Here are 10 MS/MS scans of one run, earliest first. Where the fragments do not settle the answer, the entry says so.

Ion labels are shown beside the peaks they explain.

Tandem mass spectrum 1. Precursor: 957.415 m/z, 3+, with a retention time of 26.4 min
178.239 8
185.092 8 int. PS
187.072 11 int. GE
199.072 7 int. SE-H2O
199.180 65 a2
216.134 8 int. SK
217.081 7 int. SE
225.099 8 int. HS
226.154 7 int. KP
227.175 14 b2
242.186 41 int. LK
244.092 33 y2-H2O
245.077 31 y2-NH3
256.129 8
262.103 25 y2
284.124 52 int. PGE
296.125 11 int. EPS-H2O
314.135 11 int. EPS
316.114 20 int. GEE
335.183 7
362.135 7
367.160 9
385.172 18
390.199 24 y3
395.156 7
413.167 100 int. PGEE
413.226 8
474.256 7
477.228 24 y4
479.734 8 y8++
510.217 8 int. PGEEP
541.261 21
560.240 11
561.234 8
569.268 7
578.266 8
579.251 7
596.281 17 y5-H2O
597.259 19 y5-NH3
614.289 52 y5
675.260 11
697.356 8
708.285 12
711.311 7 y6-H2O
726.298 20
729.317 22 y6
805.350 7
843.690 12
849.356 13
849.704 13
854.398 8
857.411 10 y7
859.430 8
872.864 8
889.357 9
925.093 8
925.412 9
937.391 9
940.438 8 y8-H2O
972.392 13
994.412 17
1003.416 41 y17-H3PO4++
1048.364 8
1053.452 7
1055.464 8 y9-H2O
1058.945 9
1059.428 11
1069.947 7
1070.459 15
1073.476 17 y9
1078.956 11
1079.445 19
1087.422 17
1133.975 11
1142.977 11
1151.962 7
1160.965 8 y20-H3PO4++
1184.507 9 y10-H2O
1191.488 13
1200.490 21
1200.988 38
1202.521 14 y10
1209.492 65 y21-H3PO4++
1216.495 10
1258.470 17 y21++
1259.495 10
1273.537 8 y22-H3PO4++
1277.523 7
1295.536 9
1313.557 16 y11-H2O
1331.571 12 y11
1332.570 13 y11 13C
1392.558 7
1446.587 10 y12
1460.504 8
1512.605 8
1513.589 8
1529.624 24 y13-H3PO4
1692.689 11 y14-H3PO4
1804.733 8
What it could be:
#1 LLKPGEEPSEYT[+79.9663]DEEDTKDHSKQD (65%)
#2 LLKPGEEPS[+79.9663]EYTDEEDTKDHSKQD (35%)
Positional isomers that this scan does not fully resolve.

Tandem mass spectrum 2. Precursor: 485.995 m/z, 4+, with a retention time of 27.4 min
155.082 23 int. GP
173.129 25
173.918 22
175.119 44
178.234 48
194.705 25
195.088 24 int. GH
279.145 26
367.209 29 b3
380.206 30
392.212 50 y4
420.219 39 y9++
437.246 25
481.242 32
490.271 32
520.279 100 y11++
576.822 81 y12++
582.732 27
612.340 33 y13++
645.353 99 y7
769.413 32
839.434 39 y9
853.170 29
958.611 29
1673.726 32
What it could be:
#1 KTHSS[+79.9663]PALSLGHGPVTGSK (60%)
#2 KTHS[+79.9663]SPALSLGHGPVTGSK (25%)
Positional isomers that this scan does not fully resolve.

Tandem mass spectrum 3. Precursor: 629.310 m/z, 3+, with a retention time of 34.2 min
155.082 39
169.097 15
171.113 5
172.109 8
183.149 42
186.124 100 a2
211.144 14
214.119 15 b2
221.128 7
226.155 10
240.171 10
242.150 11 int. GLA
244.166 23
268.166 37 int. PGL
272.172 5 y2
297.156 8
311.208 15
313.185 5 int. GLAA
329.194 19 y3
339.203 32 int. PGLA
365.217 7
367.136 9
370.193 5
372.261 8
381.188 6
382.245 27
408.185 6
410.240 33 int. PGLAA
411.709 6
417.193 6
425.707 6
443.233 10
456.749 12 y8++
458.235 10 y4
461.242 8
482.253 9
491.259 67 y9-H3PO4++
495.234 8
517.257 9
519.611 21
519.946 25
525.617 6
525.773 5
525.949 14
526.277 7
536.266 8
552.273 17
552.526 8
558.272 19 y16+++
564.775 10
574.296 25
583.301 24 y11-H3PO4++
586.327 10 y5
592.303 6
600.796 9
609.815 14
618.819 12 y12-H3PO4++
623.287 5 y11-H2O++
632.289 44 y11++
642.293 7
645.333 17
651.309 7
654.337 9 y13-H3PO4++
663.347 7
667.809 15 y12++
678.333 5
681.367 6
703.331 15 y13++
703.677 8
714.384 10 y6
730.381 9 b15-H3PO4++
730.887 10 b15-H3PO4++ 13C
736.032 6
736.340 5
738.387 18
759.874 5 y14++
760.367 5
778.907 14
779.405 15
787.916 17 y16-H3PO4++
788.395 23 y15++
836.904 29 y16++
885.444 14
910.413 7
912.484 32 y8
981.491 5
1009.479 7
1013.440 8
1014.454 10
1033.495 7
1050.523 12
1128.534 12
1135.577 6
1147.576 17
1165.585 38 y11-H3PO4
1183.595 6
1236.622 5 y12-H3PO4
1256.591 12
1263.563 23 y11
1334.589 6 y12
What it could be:
#1 NVPGLAAPSS[+79.9663]PTQKEGPR (95%)

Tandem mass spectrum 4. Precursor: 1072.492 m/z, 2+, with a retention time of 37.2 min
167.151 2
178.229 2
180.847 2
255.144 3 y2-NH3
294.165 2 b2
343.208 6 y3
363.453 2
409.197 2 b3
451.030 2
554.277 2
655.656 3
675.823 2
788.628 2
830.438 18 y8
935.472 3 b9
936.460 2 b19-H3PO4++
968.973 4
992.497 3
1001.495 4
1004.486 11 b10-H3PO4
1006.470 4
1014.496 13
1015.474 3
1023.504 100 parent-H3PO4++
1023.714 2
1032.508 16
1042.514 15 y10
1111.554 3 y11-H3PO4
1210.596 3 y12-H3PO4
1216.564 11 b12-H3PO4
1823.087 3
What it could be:
#1 HRDGGEALVS[+79.9663]PDGTVTEAPR (90%)

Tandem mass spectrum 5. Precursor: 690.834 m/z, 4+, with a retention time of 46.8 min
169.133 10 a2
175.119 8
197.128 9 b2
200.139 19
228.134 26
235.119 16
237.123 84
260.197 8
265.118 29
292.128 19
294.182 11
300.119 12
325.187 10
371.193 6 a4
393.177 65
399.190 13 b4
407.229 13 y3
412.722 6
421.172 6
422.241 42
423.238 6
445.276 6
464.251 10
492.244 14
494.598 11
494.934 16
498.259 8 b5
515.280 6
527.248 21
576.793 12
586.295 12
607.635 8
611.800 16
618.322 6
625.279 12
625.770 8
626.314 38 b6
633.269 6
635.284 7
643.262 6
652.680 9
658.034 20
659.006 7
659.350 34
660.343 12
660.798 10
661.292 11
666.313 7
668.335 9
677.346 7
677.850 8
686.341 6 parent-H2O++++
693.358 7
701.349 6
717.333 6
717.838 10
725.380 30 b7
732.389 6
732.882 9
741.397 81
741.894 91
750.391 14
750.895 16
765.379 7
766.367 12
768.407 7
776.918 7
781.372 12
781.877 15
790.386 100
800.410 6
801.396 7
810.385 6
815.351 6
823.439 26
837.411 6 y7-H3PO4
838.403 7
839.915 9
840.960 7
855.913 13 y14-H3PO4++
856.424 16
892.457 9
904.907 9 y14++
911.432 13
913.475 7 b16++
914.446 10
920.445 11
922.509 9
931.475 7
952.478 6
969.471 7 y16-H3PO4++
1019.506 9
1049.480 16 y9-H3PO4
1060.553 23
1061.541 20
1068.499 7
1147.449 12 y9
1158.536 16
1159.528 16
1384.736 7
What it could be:
#1 VPSDVQVVQYQELKPDHSHS[+79.9663]PYK (70%)
#2 VPSDVQVVQYQELKPDHS[+79.9663]HSPYK (20%)
Positional isomers that this scan does not fully resolve.

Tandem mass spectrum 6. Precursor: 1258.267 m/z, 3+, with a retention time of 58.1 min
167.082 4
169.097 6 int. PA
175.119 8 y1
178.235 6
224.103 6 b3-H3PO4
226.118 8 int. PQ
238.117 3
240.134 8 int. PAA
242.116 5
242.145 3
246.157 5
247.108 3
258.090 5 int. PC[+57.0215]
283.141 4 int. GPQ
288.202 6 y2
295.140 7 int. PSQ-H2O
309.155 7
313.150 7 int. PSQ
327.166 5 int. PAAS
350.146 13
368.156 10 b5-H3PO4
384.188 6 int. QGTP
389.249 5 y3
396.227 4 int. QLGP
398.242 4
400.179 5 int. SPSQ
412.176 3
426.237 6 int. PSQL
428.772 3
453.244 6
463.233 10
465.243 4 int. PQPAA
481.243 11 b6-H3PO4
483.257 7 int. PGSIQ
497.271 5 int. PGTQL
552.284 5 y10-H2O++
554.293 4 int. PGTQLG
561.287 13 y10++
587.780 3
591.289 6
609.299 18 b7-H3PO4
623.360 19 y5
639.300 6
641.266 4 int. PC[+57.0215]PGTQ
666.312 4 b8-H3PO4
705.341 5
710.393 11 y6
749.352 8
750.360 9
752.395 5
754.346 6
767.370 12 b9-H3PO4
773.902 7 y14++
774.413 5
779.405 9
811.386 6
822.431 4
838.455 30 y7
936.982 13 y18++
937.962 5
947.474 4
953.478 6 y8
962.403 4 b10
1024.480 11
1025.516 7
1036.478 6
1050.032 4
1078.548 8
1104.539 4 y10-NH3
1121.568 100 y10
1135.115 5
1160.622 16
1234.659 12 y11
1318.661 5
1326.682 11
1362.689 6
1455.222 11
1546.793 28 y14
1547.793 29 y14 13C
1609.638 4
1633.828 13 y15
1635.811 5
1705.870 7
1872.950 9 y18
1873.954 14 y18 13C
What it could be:
#1 GS[+79.9663]PGSIQGTPC[+57.0215]PGTQLGPQPAASPSQLPADQSPHTLR (40%)
#2 GSPGS[+79.9663]IQGTPC[+57.0215]PGTQLGPQPAASPSQLPADQSPHTLR (30%)
#3 GSPGSIQGT[+79.9663]PC[+57.0215]PGTQLGPQPAASPSQLPADQSPHTLR (25%)
Positional isomers that this scan does not fully resolve.

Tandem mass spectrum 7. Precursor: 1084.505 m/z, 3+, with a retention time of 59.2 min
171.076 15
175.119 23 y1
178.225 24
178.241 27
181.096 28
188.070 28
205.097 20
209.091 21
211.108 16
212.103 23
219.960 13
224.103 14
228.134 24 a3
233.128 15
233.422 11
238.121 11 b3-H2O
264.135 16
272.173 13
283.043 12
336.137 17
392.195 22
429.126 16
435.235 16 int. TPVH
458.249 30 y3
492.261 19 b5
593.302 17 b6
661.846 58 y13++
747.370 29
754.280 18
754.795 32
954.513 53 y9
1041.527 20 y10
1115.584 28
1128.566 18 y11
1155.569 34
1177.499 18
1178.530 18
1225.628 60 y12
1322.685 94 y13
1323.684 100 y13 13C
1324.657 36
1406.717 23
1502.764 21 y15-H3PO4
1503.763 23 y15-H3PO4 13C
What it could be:
#1 GTPVHTPKES[+79.9663]PAGTPNPT[+79.9663]PPSSPSVGGVPWR (35%)
#2 GTPVHTPKES[+79.9663]PAGT[+79.9663]PNPTPPSSPSVGGVPWR (35%)
#3 GTPVHTPKESPAGT[+79.9663]PNPT[+79.9663]PPSSPSVGGVPWR (20%)
Positional isomers that this scan does not fully resolve.

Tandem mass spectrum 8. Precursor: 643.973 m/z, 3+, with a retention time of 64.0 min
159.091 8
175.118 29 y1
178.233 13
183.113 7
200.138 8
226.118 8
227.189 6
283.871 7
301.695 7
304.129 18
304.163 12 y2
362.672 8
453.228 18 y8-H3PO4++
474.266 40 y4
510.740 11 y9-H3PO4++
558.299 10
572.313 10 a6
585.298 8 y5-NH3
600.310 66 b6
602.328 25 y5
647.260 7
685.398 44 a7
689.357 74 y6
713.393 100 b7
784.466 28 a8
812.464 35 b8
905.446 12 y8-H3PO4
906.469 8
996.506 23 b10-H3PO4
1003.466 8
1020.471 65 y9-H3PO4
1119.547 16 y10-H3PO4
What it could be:
#1 RVGTEGLVDS[+79.9663]FSQGLER (98%)

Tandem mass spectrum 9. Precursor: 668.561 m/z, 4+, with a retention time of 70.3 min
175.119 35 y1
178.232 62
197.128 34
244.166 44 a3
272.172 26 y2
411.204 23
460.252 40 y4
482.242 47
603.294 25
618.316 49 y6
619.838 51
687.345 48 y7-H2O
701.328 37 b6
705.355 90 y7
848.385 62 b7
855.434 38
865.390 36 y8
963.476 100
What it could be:
#1 ASLYHEFPGLDKLS[+79.9663]PAC[+57.0215]SGTSTPR (90%)

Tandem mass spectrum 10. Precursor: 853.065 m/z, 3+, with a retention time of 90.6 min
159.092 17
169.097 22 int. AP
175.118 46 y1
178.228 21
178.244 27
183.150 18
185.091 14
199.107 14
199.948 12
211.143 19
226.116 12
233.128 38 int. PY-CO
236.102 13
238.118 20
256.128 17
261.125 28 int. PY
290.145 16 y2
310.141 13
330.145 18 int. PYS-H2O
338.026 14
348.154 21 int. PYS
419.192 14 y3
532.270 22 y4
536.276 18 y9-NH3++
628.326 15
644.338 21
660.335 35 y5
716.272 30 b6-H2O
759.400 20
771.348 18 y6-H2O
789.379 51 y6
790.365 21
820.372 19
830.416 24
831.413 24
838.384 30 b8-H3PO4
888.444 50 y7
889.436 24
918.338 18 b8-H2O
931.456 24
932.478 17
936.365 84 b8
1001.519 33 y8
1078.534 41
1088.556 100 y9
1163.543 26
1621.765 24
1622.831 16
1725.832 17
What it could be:
#1 HS[+79.9663]QSLTMAPYSSVSLVEQLEDR (45%)
#2 HSQS[+79.9663]LTMAPYSSVSLVEQLEDR (40%)
#3 HSQSLT[+79.9663]MAPYSSVSLVEQLEDR (5%)
Positional isomers that this scan does not fully resolve.

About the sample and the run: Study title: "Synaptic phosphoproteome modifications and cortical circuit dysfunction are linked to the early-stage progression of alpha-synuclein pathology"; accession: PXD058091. Species: Mus musculus. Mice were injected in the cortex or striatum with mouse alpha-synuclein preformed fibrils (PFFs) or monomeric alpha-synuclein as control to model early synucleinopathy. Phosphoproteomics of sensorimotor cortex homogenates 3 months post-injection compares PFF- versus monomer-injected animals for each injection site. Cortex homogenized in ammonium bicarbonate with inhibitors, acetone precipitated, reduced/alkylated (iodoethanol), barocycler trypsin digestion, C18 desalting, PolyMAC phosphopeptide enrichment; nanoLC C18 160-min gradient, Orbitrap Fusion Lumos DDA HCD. Sample conditions: strain: C57; material: sensorimotor cortex homogenate; treatment: alpha-synuclein preformed fibrils; time: 3 months post-injection; extract: phosphopeptide enrichment (PolyMAC). Digestion enzyme: trypsin. Which instrument and fragmentation? Orbitrap Fusion Lumos and HCD.